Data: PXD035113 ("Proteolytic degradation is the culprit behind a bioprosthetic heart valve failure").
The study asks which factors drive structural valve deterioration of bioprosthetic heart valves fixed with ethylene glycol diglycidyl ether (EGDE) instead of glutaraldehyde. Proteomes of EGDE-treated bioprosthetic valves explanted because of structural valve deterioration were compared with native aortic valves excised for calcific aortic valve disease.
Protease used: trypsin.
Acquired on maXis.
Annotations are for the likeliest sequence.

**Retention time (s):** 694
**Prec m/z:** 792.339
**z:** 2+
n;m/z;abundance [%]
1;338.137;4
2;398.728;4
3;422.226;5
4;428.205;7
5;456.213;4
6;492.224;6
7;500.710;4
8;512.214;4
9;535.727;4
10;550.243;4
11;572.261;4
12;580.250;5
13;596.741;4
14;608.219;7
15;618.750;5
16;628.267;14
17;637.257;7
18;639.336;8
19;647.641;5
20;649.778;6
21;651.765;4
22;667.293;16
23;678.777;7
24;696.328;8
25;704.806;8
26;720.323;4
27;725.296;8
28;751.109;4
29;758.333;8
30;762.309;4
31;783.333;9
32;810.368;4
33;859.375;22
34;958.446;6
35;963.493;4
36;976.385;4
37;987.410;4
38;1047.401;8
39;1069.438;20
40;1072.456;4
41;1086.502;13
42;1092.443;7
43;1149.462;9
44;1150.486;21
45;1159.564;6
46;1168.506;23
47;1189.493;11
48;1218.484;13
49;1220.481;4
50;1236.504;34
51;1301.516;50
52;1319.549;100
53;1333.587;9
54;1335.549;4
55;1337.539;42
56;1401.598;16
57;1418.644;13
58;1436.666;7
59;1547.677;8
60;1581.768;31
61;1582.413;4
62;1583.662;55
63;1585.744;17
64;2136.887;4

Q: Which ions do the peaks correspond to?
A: b3 at 338.137 | y5 at 492.224 | b5-H2O at 608.219 | b11^2 at 618.750 | y12^2 at 667.293 | b6 at 725.296 | y7 at 758.333 | precursor-H2O^2 at 783.333 | y8 at 859.375 | y9 at 958.446 | y10 at 1086.502 | b9 at 1092.443 | b10 at 1149.462 | b11-H2O at 1218.484 | b11 at 1236.504 | b12-H2O at 1319.549 | y12 at 1333.587 | b12 at 1337.539 | precursor at 1583.662

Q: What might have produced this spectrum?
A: SYSC[Carbamidomethyl]QVTHEGSTVE (0.99)